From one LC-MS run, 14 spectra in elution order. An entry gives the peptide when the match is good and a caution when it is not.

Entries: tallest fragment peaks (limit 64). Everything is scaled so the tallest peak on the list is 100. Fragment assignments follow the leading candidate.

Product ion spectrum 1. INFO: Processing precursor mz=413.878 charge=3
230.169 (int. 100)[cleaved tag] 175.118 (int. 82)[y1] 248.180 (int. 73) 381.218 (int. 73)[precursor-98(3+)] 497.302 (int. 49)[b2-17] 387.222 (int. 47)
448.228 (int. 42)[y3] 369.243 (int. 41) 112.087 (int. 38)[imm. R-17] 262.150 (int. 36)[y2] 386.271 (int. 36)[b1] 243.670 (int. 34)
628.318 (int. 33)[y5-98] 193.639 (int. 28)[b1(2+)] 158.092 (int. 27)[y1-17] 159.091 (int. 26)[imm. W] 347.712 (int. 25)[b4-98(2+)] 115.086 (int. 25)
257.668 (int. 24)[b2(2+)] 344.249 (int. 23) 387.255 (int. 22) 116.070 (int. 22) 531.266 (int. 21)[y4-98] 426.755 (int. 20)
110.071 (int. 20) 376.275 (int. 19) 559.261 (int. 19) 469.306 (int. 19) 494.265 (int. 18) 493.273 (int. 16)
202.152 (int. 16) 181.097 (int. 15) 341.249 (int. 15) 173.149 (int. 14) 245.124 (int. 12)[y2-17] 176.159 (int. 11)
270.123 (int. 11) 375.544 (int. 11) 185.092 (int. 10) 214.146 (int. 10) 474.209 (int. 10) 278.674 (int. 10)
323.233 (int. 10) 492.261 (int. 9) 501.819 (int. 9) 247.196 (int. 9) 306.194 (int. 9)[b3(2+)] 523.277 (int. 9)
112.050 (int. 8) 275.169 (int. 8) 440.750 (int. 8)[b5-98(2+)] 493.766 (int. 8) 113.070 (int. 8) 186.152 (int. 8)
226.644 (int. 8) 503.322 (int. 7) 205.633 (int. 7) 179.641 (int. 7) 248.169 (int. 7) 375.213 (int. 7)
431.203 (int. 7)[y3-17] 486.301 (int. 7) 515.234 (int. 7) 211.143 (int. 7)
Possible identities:
- (tmt)-RQPT(ph)WSR	very likely, 95%
Theoretical neutral mass: 1238.6124 Da | Share of listed intensity explained: 49% | Protein match: Tyrosine-protein phosphatase non-receptor type 14 (PTPN14, Q15678) | Location: 320-326

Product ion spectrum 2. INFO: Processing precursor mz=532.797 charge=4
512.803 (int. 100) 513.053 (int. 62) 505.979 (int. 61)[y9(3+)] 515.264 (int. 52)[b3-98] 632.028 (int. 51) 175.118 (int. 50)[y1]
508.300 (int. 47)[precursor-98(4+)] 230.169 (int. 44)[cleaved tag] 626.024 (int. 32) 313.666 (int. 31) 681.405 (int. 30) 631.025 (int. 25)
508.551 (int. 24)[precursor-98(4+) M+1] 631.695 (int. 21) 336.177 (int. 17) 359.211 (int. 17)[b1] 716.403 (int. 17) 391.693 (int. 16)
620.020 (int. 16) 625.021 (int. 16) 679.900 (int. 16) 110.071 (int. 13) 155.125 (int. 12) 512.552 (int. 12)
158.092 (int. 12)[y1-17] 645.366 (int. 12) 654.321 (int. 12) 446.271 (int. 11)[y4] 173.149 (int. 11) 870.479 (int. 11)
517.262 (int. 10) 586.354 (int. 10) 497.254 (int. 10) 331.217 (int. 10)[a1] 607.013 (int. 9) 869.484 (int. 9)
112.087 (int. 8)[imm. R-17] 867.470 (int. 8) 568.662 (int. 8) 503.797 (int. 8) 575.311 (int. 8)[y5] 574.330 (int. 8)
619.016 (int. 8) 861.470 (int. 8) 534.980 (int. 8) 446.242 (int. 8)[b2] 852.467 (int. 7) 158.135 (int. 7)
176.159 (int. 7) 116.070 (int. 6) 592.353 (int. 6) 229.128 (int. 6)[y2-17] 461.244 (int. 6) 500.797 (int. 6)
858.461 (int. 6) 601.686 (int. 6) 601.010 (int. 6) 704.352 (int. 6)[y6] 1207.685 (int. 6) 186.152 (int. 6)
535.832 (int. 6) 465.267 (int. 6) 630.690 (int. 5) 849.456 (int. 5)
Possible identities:
- (tmt)-ESS(ph)PK(tmt)K(tmt)EETVAR	near certain, 98%
Theoretical neutral mass: 2127.1545 Da | Share of listed intensity explained: 33% | Protein match: Male-specific lethal 1 homolog (MSL1, Q68DK7) | Location: 448-459

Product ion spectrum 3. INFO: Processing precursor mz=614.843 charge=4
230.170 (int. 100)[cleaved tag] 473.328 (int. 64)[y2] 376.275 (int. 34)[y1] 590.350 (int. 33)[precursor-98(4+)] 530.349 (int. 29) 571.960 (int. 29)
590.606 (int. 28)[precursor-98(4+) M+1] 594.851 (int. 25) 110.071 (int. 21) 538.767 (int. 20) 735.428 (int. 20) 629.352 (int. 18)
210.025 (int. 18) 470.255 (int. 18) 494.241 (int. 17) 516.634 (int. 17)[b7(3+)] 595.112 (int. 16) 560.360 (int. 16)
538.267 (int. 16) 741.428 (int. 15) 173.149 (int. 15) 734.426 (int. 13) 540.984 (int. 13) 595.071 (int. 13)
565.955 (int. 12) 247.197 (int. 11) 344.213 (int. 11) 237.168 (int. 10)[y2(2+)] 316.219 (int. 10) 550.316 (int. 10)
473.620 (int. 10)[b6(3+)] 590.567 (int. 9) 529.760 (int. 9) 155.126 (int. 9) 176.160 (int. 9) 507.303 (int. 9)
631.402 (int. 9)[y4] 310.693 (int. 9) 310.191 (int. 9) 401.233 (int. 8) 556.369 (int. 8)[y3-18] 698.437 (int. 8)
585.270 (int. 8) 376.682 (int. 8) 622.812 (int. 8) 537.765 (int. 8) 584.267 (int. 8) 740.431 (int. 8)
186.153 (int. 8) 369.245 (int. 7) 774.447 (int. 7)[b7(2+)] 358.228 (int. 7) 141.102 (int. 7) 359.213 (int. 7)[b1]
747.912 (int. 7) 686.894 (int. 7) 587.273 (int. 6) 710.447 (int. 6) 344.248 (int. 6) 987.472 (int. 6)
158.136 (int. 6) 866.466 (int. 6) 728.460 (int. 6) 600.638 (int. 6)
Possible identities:
- (tmt)-EESK(tmt)K(tmt)EET(ph)PGTPK(tmt)	likely, 80%
- (tmt)-EESK(tmt)K(tmt)EETPGT(ph)PK(tmt)	long shot, 15%
Protein match: Translocation protein SEC62 (SEC62, Q99442) | Location: 148-160

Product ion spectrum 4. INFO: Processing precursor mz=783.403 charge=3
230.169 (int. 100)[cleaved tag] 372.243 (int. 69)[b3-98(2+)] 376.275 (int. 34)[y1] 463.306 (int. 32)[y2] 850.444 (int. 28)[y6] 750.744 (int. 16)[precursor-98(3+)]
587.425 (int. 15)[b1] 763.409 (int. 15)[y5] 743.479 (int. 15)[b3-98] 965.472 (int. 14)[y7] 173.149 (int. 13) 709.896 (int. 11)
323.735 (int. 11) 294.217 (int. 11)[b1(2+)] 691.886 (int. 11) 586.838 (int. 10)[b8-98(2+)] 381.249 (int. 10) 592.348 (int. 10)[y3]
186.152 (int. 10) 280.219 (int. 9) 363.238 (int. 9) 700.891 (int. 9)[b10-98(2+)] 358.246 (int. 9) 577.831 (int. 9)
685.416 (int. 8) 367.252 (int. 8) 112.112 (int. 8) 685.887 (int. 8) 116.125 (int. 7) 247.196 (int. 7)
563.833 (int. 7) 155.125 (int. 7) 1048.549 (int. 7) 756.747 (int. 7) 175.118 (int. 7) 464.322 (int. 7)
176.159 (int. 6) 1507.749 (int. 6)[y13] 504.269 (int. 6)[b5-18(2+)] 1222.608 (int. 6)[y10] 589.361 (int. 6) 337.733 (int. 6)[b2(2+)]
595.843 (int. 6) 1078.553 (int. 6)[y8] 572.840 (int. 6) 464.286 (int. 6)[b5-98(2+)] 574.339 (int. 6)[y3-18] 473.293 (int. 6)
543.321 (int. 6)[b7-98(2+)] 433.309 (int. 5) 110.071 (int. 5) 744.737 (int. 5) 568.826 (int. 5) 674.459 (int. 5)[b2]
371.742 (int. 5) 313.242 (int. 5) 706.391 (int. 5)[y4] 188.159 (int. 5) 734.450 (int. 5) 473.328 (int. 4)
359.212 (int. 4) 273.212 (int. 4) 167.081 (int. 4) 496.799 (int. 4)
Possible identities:
- (tmt)-K(tmt)SS(ph)PSTGSLDSGNESK(tmt)	very likely, 95%
Theoretical neutral mass: 2347.1877 Da | Share of listed intensity explained: 61% | Protein match: Arf-GAP with coiled-coil, ANK repeat and PH domain-containing protein 2 (ACAP2, Q15057) | Location: 377-392

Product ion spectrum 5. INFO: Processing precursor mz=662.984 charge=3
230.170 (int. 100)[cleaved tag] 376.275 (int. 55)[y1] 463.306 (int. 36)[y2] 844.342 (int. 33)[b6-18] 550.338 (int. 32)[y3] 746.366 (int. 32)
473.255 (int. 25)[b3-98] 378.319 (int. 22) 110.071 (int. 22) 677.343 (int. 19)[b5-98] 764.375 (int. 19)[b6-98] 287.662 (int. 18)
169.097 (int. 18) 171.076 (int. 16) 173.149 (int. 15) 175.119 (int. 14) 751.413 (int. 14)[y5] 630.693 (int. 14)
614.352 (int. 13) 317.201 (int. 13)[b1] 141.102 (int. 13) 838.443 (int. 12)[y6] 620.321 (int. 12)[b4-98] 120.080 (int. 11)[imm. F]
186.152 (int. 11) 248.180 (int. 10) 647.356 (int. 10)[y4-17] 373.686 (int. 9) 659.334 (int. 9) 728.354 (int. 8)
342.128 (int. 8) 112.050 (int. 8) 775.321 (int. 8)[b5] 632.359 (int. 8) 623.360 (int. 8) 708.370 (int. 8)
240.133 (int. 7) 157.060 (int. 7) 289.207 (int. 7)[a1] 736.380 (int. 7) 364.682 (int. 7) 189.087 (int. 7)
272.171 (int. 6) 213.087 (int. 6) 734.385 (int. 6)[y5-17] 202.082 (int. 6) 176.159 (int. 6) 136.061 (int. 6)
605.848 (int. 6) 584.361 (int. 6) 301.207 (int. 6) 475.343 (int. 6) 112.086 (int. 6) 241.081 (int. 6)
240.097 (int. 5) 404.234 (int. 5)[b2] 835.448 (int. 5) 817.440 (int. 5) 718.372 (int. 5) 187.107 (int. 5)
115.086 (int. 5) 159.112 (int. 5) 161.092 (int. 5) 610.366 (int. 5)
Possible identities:
- (tmt)-SSS(ph)FGSVSTSSNSSK(tmt)	very likely, 95%
Theoretical neutral mass: 1985.9349 Da | Share of listed intensity explained: 49% | Protein match: Sorting nexin-16 (SNX16, P57768) | Location: 27-41

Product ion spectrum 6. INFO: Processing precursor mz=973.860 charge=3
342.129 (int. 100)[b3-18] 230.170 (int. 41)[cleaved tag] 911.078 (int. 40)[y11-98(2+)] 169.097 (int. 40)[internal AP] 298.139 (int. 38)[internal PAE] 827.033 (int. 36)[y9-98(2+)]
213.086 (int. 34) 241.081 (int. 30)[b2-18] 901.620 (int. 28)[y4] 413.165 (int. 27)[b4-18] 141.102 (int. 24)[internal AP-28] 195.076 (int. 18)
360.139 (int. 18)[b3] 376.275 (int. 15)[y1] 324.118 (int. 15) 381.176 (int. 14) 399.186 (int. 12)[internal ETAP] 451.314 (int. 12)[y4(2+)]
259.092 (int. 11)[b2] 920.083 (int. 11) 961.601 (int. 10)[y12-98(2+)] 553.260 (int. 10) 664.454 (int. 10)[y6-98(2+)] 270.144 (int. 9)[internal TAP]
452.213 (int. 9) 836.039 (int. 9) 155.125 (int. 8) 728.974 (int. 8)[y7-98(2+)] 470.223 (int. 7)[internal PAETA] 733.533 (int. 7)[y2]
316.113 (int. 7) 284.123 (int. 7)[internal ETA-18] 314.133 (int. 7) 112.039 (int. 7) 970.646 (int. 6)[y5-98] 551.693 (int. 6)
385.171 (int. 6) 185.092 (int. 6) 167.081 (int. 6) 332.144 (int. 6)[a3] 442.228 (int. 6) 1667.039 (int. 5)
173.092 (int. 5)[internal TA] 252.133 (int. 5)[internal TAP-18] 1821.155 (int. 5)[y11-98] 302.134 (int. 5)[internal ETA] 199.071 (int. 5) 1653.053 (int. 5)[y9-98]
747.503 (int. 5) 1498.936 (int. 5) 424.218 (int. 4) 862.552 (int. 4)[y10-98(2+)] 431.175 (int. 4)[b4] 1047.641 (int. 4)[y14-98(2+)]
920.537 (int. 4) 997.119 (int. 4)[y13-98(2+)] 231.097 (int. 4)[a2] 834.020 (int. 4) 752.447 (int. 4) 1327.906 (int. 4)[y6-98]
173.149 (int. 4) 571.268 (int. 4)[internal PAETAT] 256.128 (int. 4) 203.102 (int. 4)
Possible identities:
- (ac)-SETAPAETATPAPVEK(tmt)S(ph)PAK(tmt)K(tmt)	near certain, 99%
Theoretical neutral mass: 2918.5611 Da | Share of listed intensity explained: 73% | Protein match: Histone H1.5 (H1-5, P16401) | Location: 2-22

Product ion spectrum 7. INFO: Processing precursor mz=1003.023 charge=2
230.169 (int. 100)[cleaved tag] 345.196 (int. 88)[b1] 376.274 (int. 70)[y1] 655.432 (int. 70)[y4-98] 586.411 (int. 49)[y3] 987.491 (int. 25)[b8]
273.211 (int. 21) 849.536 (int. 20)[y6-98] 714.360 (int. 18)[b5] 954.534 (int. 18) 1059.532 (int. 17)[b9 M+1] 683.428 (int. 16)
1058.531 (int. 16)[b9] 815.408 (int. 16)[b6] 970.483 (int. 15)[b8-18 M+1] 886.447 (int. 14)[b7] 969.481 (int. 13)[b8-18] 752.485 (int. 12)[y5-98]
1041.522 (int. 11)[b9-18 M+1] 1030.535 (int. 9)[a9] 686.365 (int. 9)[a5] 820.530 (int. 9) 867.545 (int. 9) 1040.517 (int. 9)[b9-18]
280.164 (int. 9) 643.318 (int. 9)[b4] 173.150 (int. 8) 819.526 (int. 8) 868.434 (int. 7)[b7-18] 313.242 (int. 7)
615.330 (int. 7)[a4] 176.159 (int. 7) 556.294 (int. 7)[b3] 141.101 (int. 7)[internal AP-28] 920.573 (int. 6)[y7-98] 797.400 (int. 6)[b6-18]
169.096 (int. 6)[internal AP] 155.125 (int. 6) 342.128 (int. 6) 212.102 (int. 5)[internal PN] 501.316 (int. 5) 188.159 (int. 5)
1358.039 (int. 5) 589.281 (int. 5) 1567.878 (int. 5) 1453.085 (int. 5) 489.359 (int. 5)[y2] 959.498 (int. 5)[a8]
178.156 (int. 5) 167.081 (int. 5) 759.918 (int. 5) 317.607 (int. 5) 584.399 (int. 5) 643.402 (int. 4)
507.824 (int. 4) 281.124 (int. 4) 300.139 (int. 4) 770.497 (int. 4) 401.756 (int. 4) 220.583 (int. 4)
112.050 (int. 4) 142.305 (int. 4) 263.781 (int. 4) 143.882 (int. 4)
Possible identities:
- (tmt)-DPNSATATAPPS(ph)PLK(tmt)	near certain, 99%
Theoretical neutral mass: 2004.0335 Da | Share of listed intensity explained: 75% | Protein match: Ras-responsive element-binding protein 1 (RREB1, Q92766) | Location: 150-164

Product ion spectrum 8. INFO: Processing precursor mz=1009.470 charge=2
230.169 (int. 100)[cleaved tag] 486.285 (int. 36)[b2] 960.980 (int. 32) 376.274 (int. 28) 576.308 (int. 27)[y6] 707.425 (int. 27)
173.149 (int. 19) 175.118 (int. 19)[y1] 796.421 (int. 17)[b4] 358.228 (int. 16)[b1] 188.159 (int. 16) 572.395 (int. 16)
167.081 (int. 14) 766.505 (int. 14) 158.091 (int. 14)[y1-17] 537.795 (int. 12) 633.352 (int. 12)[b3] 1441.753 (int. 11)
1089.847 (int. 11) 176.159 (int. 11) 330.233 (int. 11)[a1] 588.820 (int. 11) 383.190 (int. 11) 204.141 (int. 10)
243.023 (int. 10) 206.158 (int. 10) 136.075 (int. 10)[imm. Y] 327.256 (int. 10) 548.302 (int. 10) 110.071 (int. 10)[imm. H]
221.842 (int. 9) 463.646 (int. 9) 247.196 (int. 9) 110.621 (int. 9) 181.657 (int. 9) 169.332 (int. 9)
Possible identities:
- (tmt)-QQFYHS(ph)VQDLSGGSR	very likely, 85%
Theoretical neutral mass: 2016.9258 Da | Share of listed intensity explained: 44% | Protein match: Serine/threonine-protein kinase A-Raf (ARAF, P10398) | Location: 152-166

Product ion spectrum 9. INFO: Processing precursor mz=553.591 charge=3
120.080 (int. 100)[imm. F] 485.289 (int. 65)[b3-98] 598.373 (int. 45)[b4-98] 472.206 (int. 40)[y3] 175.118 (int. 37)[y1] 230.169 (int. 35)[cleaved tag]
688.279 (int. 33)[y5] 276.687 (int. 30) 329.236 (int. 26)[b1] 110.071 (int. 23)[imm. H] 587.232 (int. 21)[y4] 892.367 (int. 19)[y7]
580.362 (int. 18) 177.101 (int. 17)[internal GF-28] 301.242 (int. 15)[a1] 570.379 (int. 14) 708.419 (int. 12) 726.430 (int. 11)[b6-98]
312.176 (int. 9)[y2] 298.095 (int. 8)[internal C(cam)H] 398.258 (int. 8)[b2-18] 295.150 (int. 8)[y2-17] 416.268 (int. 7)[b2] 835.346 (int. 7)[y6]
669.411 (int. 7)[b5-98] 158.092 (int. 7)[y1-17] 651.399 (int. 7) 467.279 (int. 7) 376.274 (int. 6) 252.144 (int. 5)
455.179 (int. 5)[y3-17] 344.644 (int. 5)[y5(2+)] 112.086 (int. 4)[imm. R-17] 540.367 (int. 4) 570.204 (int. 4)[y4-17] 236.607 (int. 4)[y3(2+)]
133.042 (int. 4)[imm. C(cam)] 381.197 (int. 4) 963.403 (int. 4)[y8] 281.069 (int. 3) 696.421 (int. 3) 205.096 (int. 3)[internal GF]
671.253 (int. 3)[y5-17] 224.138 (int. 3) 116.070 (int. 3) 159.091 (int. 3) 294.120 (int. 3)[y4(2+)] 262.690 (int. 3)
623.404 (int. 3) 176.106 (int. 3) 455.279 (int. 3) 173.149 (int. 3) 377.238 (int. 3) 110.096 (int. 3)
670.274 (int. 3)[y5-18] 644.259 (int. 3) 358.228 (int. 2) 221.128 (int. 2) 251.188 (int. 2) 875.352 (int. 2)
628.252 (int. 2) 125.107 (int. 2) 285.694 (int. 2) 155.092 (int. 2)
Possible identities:
- (tmt)-VSS(ph)LAGFTDC(cam)HR	very likely, 95%
Theoretical neutral mass: 1657.7486 Da | Share of listed intensity explained: 78% | Protein match: Transient receptor potential cation channel subfamily M member 7 (TRPM7, Q96QT4) | Location: 1475-1486

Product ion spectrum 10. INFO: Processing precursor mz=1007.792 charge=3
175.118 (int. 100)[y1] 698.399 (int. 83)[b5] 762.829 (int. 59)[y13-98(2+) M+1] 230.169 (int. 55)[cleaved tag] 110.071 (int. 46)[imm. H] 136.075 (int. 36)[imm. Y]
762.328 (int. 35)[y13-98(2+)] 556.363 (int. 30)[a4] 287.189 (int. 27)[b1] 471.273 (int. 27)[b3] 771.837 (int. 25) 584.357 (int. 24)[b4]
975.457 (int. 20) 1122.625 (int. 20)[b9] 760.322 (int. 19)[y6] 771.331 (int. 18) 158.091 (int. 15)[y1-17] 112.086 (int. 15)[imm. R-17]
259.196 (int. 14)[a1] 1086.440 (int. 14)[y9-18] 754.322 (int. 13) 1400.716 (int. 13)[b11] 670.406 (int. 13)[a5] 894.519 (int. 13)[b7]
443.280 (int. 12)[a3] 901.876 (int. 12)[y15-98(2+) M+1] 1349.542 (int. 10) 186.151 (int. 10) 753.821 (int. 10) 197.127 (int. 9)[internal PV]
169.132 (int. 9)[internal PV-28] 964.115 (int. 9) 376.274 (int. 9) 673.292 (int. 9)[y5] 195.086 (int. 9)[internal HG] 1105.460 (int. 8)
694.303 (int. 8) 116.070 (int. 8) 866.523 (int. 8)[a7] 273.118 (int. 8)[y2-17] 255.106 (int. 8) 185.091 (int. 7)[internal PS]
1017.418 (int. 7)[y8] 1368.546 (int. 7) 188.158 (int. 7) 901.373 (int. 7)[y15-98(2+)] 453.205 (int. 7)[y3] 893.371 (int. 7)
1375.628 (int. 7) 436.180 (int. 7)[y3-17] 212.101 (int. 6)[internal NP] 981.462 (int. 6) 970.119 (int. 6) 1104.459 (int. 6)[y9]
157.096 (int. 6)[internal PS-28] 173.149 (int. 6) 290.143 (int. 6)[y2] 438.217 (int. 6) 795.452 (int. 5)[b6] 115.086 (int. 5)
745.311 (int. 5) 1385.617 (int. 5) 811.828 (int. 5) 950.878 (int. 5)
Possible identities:
- (tmt)-GPSLNPVLDYDHGS(ph)RSQESGYYDR	toss-up, 50%
- (tmt)-GPSLNPVLDYDHGSRS(ph)QESGYYDR	toss-up, 45%
Protein match: Matrin-3 (MATR3, P43243) | Location: 193-216

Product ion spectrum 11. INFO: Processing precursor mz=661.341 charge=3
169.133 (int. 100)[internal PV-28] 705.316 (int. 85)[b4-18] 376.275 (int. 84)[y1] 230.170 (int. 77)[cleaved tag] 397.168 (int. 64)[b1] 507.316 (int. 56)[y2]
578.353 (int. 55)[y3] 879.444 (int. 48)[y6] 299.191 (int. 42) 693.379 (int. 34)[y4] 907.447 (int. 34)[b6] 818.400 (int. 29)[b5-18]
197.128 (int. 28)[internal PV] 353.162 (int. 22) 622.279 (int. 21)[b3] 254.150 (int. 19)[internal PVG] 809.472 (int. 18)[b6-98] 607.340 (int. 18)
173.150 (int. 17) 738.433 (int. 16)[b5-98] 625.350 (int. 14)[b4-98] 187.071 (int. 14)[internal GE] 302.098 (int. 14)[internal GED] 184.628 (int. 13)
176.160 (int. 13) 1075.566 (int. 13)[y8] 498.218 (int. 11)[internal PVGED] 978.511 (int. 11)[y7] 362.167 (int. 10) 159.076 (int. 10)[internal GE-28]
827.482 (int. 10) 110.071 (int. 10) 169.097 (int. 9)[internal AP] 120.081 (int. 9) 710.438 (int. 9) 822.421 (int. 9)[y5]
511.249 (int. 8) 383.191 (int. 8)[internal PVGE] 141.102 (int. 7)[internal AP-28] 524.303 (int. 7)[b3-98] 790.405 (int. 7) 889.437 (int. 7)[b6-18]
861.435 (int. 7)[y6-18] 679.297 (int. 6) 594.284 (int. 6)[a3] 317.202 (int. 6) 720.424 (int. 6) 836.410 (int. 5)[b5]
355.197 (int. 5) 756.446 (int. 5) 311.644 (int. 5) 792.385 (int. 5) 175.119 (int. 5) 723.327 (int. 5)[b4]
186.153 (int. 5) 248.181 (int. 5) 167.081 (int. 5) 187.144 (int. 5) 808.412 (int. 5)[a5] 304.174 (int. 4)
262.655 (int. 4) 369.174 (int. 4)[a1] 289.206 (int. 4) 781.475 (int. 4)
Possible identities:
- (tmt)-S(ph)PQTLAPVGEDAMK(tmt)	near certain, 99%
Theoretical neutral mass: 1980.9997 Da | Share of listed intensity explained: 78% | Protein match: Symplekin (SYMPK, Q92797) | Location: 1243-1256

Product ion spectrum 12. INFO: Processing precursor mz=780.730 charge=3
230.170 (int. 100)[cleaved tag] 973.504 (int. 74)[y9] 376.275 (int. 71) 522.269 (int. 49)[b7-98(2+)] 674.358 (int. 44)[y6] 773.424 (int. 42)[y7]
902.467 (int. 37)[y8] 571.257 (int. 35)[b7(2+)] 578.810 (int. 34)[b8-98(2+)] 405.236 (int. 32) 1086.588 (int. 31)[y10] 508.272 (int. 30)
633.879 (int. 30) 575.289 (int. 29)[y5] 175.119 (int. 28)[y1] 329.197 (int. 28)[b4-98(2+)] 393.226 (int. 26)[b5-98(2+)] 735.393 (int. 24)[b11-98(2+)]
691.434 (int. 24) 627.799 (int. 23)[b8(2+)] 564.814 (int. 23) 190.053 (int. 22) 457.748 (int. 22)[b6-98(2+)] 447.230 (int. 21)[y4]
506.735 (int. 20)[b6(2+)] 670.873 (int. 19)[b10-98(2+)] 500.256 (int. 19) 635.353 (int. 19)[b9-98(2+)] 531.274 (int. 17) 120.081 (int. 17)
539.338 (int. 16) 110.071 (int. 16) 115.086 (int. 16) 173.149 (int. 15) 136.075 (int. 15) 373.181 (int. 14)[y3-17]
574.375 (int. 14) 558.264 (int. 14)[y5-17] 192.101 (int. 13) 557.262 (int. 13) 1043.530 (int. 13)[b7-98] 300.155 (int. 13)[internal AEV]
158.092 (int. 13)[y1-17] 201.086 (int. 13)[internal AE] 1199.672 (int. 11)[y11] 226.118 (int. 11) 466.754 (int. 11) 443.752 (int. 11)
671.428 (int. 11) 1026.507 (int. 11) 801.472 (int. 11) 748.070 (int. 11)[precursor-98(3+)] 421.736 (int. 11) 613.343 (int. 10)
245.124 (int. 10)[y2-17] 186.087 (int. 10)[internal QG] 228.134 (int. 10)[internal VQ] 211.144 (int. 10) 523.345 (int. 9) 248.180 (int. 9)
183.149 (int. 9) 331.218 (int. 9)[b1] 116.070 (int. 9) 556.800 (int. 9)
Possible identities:
- (tmt)-TRTS(ph)QEELLAEVVQGQSR	likely, 65%
- (tmt)-TRT(ph)SQEELLAEVVQGQSR	long shot, 25%
- (tmt)-T(ph)RTSQEELLAEVVQGQSR	long shot, 5%
Protein match: Zinc finger CCCH domain-containing protein 14 (ZC3H14, Q6PJT7) | Location: 387-404

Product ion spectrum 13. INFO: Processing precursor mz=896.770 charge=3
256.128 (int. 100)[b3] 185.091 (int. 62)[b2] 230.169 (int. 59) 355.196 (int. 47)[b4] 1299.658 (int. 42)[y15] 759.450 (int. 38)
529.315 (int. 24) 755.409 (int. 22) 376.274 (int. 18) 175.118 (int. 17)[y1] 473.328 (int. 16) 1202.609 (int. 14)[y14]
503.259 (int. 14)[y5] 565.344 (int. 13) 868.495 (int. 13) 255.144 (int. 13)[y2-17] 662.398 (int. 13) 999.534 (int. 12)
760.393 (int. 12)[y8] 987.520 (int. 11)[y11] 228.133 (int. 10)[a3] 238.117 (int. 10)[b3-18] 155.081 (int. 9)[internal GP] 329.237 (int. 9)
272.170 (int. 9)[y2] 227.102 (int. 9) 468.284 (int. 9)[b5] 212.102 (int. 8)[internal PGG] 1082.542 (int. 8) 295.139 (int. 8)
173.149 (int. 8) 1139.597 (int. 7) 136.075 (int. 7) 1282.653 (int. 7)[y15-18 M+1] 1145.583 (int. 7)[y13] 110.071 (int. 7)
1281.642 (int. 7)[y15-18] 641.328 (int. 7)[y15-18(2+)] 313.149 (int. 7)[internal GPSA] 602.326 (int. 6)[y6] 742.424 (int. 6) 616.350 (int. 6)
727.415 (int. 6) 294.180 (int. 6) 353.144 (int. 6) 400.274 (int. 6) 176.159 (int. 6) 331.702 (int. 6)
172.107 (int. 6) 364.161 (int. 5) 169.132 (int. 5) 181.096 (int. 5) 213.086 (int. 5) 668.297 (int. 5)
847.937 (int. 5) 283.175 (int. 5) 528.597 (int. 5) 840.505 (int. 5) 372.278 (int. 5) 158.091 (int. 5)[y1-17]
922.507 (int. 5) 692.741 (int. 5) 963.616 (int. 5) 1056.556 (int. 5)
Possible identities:
- (ac)-AAAVLS(ph)GPSAGSAAGVPGGTGGLSAVSSGPR	long shot, 35%
- (ac)-AAAVLSGPS(ph)AGSAAGVPGGTGGLSAVSSGPR	long shot, 30%
- (ac)-AAAVLSGPSAGS(ph)AAGVPGGTGGLSAVSSGPR	long shot, 20%
Protein match: Proline-, glutamic acid- and leucine-rich protein 1 (PELP1, Q8IZL8) | Location: 2-32

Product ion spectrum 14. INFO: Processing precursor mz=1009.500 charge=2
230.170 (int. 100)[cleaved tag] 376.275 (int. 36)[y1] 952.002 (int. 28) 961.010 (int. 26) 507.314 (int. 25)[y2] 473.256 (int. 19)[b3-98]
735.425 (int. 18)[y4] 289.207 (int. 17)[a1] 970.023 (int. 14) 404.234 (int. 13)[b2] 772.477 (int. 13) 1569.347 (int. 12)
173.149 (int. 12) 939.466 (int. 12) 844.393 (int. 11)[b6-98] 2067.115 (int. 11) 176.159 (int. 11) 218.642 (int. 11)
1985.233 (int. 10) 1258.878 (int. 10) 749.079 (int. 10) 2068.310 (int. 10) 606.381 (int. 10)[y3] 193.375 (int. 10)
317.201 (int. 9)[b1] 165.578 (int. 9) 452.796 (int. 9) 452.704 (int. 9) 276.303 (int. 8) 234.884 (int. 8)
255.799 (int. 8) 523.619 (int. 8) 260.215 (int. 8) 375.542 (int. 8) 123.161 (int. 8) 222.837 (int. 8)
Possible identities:
- (tmt)-SSS(ph)QENLLDEVMK(tmt)	near certain, 98%
Theoretical neutral mass: 2016.9845 Da | Share of listed intensity explained: 47% | Protein match: Girdin (CCDC88A, Q3V6T2) | Location: 1700-1712

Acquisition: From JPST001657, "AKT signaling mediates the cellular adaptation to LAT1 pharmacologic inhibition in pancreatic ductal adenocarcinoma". The specimen is from Homo sapiens. The study asks how pancreatic cancer cells adapt to pharmacologic inhibition of the amino acid transporter LAT1. MIA PaCa-2 cells were treated with the LAT1 inhibitor JPH203, and a second experiment combined it with the AKT inhibitor MK-2206. Each experiment is one TMT-multiplexed set: the phosphoproteomics set was enriched by IMAC and run as several fractions, and the combination set was run as two runs. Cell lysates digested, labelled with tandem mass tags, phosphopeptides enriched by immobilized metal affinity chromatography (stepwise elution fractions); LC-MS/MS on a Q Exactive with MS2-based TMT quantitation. The digesting enzyme was trypsin. The spectra were recorded on Q Exactive.